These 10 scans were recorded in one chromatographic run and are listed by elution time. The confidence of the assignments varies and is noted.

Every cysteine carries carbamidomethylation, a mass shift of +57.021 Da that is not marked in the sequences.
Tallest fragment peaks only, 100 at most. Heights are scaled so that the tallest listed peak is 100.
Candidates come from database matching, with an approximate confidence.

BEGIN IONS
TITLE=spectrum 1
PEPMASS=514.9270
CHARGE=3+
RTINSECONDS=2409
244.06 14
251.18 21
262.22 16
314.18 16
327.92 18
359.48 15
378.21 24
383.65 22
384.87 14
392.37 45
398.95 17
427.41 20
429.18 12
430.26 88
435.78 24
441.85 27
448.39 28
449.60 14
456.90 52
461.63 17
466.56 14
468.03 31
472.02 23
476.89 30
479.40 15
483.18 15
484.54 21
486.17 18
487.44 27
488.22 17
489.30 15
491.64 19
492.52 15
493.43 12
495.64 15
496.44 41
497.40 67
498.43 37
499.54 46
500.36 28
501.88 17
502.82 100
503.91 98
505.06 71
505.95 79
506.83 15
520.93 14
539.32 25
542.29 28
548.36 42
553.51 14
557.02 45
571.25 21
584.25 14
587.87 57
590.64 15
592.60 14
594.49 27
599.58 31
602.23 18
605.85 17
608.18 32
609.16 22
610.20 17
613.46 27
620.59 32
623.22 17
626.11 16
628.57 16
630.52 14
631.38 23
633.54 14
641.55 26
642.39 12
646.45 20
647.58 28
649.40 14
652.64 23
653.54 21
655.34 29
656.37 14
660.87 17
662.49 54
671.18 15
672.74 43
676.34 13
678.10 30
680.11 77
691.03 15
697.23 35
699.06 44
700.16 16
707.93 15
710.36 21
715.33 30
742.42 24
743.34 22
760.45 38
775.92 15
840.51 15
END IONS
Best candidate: NRGVDLQENSPASR (confidence 0.85)
Modifications: none
Precursor mass error: +2.9 ppm
Ion assignments: y2 = 262.22 | y4 = 430.26 | y6 = 631.38 | y7 = 760.45 | y11 2+ = 608.18 | b5 = 542.29 | b6 = 655.34 | b7 2+ = 392.37 | b8 2+ = 456.90 | b11 2+ = 605.85 | b12 2+ = 641.55 | b6 isotope = 656.37

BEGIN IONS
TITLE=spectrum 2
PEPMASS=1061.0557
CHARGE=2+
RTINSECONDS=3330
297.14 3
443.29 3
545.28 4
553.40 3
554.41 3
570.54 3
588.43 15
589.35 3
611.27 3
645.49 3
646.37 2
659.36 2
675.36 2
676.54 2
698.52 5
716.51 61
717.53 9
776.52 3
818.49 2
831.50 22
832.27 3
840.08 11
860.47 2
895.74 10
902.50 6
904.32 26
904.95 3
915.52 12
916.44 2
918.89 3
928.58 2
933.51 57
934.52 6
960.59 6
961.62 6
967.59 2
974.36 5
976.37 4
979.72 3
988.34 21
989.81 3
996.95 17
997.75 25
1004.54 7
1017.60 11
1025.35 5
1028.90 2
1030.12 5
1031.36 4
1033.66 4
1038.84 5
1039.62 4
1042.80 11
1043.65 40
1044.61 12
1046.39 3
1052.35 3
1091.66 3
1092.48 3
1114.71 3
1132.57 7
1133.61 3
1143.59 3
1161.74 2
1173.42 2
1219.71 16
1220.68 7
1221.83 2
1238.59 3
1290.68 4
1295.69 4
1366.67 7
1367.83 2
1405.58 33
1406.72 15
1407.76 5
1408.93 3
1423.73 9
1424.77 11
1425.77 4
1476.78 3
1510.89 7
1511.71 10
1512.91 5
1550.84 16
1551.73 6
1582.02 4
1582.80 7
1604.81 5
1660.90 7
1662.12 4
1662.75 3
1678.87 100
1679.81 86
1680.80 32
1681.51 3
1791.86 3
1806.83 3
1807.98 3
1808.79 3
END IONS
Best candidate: GGTVKPASGFSATEDAQTLRK (confidence 0.99)
Modifications: none
Precursor mass error: +5.0 ppm
Ion assignments: y5 = 645.49 | y6 = 716.51 | y7 = 831.50 | y8 = 960.59 | y10 = 1132.57 | y11 = 1219.71 | y12 = 1366.67 | y13 = 1423.73 | y14 = 1510.89 | y16 = 1678.87 | y16 2+ = 840.08 | y17 2+ = 904.32 | b5 = 443.29 | b10 = 902.50 | b13 = 1161.74 | b14 = 1290.68 | b15 = 1405.58 | b16 = 1476.78 | b17 = 1604.81 | b20 2+ = 988.34 | y10-H2O = 1114.71 | y16-H2O = 1660.90 | b4-H2O = 297.14 | b13-H2O = 1143.59 | y9-H2O or b12-NH3 = 1043.65 | y6 isotope = 717.53 | y11 isotope = 1220.68 | y12 isotope = 1367.83 | y16 isotope = 1679.81

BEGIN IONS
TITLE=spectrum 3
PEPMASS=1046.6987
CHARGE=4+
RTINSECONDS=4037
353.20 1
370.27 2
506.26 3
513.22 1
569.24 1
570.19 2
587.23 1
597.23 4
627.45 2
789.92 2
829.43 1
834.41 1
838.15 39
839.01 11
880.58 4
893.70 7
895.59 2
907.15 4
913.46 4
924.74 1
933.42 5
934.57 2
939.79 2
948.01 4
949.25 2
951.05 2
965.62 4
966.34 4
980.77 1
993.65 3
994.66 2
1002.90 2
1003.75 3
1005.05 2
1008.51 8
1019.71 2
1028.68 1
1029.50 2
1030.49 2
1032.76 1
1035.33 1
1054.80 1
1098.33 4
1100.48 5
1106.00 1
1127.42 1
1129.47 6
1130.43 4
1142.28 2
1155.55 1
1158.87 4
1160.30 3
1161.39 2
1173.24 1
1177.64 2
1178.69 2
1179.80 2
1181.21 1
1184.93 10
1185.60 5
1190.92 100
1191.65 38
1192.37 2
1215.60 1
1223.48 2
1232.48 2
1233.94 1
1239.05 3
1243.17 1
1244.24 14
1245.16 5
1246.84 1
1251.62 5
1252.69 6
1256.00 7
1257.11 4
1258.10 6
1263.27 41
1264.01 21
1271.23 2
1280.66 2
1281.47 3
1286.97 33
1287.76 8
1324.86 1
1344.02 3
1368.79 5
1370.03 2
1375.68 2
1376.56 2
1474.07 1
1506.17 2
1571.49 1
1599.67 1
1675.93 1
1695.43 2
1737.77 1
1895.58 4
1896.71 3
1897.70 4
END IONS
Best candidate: GVGLAGCPSSCQCNPHGSYSGTCDPTTGQCSCRPGVGGLK (confidence 0.98)
Modifications: only the fixed ones
Precursor mass error: +3.9 ppm
Ion assignments: y16 2+ = 838.15 | y21 2+ = 1098.33 | y24 2+ = 1251.62 | y25 3+ = 880.58 | y26 2+ = 1368.79 | y27 3+ = 951.05 | y34 3+ = 1244.24 | y35 3+ = 1263.27 | y36 3+ = 1286.97 | b7-H2O = 597.23 | a5 = 370.27 | y33-H2O 3+ or y33-NH3 3+ = 1184.93 | y33 3+ or y11 = 1190.92

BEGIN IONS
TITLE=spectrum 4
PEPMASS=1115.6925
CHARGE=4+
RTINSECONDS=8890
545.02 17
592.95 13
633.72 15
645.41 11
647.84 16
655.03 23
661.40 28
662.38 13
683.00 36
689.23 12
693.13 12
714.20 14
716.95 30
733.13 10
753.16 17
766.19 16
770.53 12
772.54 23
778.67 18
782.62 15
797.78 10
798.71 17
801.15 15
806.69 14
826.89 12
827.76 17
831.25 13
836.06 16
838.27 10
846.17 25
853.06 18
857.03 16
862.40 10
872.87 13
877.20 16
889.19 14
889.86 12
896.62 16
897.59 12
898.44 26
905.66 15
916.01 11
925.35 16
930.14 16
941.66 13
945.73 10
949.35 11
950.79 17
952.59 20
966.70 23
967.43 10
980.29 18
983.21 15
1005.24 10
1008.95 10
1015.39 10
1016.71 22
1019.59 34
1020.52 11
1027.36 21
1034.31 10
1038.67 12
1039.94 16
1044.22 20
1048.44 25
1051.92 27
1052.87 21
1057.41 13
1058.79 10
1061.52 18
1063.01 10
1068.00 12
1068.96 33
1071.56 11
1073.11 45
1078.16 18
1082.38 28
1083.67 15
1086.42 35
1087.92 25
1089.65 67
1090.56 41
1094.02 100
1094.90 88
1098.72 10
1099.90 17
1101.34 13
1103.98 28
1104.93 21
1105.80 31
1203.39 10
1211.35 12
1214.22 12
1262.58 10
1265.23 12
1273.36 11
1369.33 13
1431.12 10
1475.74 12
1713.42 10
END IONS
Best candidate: no peptide assigned

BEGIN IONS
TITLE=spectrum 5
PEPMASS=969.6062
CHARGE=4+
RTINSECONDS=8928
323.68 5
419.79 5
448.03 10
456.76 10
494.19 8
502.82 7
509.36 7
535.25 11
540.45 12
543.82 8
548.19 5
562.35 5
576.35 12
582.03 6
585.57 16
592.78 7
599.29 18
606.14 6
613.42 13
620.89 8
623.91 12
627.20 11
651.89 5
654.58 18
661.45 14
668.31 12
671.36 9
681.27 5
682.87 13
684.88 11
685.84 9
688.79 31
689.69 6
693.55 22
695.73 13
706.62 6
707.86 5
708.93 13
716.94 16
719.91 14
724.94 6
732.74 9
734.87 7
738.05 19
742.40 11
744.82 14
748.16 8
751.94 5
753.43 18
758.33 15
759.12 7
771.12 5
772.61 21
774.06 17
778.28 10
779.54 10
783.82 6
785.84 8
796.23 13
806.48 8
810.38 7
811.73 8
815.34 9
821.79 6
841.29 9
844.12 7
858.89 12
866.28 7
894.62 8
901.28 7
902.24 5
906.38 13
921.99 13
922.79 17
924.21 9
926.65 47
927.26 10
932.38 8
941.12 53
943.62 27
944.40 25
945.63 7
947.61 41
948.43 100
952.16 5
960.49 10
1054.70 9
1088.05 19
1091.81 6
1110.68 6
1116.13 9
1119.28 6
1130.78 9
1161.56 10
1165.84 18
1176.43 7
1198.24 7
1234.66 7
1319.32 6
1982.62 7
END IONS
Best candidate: unidentified

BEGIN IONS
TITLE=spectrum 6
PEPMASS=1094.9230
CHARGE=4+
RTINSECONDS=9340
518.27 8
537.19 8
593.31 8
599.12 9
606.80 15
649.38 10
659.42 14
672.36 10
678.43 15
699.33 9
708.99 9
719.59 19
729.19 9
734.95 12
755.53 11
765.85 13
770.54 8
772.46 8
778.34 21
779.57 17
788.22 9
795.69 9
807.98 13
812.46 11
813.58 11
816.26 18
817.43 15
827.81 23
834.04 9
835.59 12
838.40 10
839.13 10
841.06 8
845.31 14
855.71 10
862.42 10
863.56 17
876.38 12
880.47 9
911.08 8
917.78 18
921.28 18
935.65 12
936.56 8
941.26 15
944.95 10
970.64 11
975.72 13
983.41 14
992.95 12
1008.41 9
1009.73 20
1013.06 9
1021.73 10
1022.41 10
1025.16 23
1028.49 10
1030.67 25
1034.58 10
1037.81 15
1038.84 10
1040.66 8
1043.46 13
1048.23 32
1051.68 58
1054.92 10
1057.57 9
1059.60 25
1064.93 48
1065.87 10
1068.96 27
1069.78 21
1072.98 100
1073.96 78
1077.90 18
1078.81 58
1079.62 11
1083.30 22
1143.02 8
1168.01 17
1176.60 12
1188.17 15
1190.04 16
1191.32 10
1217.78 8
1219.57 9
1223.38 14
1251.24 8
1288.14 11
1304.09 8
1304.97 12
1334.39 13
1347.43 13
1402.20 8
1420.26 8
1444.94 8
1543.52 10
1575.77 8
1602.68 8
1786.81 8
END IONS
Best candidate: no peptide assigned

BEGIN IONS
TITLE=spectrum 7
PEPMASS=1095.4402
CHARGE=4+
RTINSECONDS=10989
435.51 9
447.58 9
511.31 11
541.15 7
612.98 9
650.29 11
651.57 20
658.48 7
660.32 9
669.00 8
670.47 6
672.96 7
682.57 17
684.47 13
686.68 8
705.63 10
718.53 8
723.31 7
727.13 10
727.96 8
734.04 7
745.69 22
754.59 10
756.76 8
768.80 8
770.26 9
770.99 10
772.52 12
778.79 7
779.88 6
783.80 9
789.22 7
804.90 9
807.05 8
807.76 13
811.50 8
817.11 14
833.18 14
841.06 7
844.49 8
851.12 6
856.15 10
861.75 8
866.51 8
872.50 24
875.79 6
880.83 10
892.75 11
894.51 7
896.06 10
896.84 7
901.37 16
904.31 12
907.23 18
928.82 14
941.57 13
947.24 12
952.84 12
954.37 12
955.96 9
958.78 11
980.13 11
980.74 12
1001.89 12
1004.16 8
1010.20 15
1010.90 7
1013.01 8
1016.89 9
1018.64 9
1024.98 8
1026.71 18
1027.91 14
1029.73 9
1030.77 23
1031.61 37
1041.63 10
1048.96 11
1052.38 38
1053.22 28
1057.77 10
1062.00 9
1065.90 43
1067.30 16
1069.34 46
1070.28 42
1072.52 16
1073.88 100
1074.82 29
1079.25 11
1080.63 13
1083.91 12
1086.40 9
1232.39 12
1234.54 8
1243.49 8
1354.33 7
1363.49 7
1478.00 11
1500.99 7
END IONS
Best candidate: no peptide assigned

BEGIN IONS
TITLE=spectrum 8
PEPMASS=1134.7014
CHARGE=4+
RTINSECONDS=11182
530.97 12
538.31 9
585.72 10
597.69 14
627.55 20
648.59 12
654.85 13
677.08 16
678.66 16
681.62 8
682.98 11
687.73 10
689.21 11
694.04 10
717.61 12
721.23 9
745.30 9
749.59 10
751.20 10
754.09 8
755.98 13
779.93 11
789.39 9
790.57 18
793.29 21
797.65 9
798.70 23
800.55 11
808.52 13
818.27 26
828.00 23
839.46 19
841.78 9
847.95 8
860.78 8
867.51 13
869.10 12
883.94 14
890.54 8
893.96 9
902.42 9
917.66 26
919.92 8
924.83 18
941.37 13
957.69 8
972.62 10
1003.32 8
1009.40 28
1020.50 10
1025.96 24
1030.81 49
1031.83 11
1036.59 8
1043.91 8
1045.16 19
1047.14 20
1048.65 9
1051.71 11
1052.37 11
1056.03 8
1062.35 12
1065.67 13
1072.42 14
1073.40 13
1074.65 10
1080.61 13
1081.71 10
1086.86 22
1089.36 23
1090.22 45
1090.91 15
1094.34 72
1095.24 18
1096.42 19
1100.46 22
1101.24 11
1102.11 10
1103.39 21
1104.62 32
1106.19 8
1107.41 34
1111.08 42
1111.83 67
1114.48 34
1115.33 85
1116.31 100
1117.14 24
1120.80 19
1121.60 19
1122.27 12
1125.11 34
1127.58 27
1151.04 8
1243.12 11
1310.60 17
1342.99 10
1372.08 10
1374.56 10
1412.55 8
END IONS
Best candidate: no peptide assigned

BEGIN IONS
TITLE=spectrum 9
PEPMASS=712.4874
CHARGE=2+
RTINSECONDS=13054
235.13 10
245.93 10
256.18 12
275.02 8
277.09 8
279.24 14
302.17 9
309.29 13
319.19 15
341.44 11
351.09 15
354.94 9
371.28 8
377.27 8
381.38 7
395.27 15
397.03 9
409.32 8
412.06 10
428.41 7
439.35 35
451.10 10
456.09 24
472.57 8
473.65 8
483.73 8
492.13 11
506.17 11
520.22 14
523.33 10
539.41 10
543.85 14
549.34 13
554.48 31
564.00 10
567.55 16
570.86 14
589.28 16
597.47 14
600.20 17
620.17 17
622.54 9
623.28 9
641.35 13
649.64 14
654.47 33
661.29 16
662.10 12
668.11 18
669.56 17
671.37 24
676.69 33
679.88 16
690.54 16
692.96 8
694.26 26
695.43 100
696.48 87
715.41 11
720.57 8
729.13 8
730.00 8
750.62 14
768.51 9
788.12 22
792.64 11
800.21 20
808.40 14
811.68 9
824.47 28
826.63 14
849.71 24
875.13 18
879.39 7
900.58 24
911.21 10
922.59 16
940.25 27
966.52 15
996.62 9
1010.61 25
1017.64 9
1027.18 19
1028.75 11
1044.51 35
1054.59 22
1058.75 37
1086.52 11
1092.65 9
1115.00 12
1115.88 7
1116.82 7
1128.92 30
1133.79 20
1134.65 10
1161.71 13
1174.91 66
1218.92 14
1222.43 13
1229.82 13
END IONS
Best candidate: not identified

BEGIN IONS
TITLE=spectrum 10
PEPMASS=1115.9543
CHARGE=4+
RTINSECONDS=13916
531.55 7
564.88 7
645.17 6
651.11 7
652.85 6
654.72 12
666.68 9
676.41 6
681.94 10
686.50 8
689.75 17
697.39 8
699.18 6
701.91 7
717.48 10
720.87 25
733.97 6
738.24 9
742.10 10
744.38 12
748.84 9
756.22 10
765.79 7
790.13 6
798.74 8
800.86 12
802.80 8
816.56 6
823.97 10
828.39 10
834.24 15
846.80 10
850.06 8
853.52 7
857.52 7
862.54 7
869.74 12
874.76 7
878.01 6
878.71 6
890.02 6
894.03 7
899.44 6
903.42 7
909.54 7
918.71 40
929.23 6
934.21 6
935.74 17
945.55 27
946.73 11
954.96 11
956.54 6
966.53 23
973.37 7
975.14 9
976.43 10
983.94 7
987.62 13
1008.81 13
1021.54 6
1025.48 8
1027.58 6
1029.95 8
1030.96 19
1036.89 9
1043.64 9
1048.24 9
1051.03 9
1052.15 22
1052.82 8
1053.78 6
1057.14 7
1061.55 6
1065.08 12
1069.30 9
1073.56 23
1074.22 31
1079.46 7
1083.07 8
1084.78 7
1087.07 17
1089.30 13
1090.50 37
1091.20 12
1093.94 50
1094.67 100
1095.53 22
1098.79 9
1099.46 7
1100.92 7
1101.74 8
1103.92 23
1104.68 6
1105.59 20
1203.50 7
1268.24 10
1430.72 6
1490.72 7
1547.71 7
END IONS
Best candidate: unassigned

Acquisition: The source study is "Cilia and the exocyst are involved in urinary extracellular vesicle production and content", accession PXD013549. Sample organism: Canis lupus familiaris. The sample: strain: MDCK; material: extracellular vesicles from conditioned medium; medium: MEM with 5% exosome-depleted FBS; extract: ultracentrifugation pellet, tryptic digest. Digestion protease: trypsin. Instrument: LTQ Orbitrap Elite. Fragment m/z values are accurate only to about 0.5.